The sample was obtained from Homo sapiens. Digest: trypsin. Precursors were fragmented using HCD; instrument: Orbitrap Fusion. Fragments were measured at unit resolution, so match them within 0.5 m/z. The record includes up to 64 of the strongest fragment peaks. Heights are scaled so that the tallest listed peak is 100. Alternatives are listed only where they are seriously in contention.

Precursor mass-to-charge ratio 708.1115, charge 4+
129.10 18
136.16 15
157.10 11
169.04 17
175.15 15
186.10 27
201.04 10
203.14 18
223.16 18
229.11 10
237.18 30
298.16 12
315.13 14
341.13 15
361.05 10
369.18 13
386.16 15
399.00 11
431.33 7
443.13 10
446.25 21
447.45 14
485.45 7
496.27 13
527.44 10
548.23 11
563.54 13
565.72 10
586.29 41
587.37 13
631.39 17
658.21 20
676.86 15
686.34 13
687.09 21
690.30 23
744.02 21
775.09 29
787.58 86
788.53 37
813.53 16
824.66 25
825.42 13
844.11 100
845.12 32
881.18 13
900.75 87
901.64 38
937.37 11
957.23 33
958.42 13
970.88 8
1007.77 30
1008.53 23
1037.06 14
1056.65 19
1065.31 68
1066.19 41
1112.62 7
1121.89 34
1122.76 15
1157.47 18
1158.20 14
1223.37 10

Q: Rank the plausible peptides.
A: ANEAMAIDTLLISDELFRHQDVATR
Estimated confidence: 0.99
Other contenders: none close

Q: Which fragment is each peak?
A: 157.10 (y1-18) | 169.04 (b2-17) | 175.15 (y1) | 186.10 (b2) | 298.16 (b3-17) | 315.13 (b3) | 369.18 (b4-17) | 386.16 (b4) | 446.25 (y4) | 686.34 (y11^2+) | 744.02 (y12^2+) | 787.58 (y13^2+) | 844.11 (y14^2+) | 900.75 (y15^2+) | 957.23 (y16^2+) | 1007.77 (y17^2+) | 1065.31 (y18^2+) | 1121.89 (y19^2+) | 1157.47 (y20^2+)

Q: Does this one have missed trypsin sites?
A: 1 left uncut: after R18.

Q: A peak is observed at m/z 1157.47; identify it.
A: The peak at m/z 1157.47 belongs to y20^2+, i.e. the last 20 residues (AIDTLLISDELFRHQDVATR), charge 2+.

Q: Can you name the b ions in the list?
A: b2, b3 and b4.

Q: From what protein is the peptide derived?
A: Protein pelota homolog (PELO, Q9BRX2), residues 302 to 326.